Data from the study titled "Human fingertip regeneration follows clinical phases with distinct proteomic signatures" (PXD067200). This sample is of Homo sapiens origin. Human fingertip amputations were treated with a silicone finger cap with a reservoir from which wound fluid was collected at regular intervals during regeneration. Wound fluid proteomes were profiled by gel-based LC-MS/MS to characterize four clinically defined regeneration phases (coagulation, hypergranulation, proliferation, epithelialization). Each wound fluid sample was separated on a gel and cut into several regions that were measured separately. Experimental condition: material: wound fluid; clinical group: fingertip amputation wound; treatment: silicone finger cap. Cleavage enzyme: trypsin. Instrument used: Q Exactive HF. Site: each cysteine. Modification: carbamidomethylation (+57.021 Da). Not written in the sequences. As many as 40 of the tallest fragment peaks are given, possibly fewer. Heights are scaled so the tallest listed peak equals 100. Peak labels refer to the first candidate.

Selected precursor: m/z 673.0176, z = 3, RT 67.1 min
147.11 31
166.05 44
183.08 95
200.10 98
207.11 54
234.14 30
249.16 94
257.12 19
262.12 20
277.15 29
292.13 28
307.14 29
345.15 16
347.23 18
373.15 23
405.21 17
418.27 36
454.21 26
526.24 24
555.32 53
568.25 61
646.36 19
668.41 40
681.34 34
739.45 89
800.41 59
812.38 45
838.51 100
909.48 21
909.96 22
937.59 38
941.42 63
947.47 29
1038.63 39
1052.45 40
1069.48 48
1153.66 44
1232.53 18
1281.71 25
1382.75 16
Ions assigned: y8 838.51, b2 200.10, b2-NH3 183.08, y7 739.45, y5 555.32, y11 1153.66, y6 668.41, y10 1038.63, y9 937.59, y4 418.27, y1 147.11, y2 234.14, internal-GFS 292.13, y12 1281.71, y18²⁺ 909.48, internal-GGF 262.12, b3 257.12, y3 347.23, y13 1382.75
Putative peptide: AQGGFSSTQDTVVALHALSK (almost certain, 99%)
Modifications: none; Theoretical neutral mass: 2016.0276 Da; Precursor error: +1.7 ppm; Share of listed intensity explained: 51%; Bond coverage: 15 of 19; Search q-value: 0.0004; Organism: Homo sapiens; Neutral mass: 2016.031 Da